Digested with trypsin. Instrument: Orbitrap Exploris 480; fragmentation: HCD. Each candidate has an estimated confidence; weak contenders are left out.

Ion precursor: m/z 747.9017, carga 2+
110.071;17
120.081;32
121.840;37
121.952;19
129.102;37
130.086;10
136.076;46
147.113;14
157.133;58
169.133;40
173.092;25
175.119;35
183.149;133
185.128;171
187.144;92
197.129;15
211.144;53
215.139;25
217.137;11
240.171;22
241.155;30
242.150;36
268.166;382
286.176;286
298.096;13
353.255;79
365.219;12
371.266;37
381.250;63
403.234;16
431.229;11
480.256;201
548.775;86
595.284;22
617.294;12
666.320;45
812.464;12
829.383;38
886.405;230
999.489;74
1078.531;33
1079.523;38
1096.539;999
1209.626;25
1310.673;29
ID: IATIPIGYADGFTR [0.99]
Error: +0.7 ppm
Neutral mass: 1493.789 Da
Fragment annotation:
110.071;17 <?>
120.081;32 <imm(F)>
121.840;37 <?>
121.952;19 <?>
129.102;37 <?>
130.086;10 <?>
136.076;46 <imm(Y)>
147.113;14 <?>
157.133;58 <a2>
169.133;40 <?>
173.092;25 <int. AT>
175.119;35 <y1>
183.149;133 <int. IP-CO>
185.128;171 <b2>
187.144;92 <int. TI-CO>
197.129;15 <int. TI-H2O>
211.144;53 <int. IP>
215.139;25 <int. TI>
217.137;11 <?>
240.171;22 <?>
241.155;30 <?>
242.150;36 <?>
268.166;382 <b3-H2O>
286.176;286 <b3>
298.096;13 <?>
353.255;79 <?>
365.219;12 <?>
371.266;37 <?>
381.250;63 <b4-H2O>
403.234;16 <?>
431.229;11 <int. PIGY>
480.256;201 <y4>
548.775;86 <y10++>
595.284;22 <y5>
617.294;12 <int. PIGYAD>
666.320;45 <y6>
812.464;12 <?>
829.383;38 <y7>
886.405;230 <y8>
999.489;74 <y9>
1078.531;33 <y10-H2O>
1079.523;38 <y10-NH3>
1096.539;999 <y10>
1209.626;25 <y11>
1310.673;29 <y12>